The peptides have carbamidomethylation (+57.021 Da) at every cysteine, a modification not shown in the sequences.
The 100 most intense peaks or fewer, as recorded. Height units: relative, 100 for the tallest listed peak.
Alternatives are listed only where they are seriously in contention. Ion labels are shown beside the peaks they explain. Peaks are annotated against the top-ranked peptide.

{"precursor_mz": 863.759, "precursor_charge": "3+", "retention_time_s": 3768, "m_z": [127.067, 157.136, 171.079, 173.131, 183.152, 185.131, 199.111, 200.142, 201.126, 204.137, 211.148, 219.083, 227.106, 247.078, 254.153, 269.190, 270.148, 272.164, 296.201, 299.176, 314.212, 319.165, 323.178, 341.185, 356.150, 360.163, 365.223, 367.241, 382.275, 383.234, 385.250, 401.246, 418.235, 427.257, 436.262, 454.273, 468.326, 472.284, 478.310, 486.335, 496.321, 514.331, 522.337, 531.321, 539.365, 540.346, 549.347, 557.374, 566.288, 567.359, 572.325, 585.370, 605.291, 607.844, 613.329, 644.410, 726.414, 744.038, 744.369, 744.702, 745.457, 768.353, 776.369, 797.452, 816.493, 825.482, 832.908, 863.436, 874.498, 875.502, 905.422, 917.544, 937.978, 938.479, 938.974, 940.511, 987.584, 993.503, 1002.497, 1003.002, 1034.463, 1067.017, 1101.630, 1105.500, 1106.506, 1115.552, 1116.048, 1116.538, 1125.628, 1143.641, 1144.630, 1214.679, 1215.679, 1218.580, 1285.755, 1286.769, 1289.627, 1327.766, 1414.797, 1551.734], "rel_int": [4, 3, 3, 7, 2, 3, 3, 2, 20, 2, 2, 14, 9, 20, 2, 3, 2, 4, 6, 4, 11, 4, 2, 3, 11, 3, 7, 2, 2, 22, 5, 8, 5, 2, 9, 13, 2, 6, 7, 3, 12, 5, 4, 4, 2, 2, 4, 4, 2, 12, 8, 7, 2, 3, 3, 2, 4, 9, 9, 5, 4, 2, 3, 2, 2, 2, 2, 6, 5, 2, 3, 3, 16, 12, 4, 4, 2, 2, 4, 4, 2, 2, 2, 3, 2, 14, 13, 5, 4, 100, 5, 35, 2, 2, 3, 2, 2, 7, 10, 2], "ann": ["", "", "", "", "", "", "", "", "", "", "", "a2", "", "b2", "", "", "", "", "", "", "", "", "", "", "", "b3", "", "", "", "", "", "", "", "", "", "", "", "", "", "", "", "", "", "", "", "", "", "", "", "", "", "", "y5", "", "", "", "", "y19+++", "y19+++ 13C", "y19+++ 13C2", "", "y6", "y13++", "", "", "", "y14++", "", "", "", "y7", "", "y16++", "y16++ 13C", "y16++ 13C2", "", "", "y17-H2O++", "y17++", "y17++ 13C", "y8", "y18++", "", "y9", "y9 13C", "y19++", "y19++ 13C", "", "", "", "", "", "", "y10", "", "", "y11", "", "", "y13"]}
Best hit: DMLPEEPIIDFALAEHYNQMGR
Chance of being right: 99%
Formula: C114H173N29O36S2
Calculated monoisotopic mass: 2588.2039 Da
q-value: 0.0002
Observed mass: 2588.255 Da
Order not fixed by the main ion series: D1-M2, P7-I8, D10-F11, N18-R22
Probably co-isolated: SLLSLAPETATLIVDGK, 2+, precursor 864.51. Ions: b2 201.126, y2 204.137, b3 314.212, y3 319.165, b4 401.246, y4 418.235, b5 514.331, y5 531.321, b6 585.370, y6 644.410, y7 745.457, y8 816.493, y9 917.544, y11 1143.641, y12 1214.679, y13 1327.766, y14 1414.797

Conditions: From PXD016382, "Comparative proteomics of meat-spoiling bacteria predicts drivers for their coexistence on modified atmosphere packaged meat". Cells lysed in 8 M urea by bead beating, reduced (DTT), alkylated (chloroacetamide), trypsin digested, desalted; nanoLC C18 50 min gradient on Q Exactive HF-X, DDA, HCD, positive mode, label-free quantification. Conditions of this sample: material: bacterial cells; medium: meat simulation medium; time: exponential growth phase. The digestion used trypsin. The instrument was Q Exactive HF-X, and the fragmentation method was HCD.